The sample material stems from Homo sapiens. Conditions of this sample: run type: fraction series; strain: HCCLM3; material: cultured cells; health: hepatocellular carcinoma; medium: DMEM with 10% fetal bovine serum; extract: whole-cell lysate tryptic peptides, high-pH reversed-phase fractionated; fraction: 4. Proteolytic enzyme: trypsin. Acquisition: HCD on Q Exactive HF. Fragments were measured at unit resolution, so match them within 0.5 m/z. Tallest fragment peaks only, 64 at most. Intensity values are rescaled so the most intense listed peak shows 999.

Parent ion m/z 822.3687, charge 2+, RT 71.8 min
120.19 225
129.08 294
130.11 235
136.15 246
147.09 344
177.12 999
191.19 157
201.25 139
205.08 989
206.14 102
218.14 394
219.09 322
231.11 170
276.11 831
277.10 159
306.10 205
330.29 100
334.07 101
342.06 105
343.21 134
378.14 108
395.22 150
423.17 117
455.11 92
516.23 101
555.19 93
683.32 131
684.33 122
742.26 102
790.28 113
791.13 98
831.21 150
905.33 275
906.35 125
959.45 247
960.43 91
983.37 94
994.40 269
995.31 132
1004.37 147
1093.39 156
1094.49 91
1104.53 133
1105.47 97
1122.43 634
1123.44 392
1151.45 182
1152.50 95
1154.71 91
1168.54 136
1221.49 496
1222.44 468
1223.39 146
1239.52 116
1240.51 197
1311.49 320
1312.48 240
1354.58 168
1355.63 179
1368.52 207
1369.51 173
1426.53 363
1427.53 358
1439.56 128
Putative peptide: unknown
Measured neutral mass: 1642.723 Da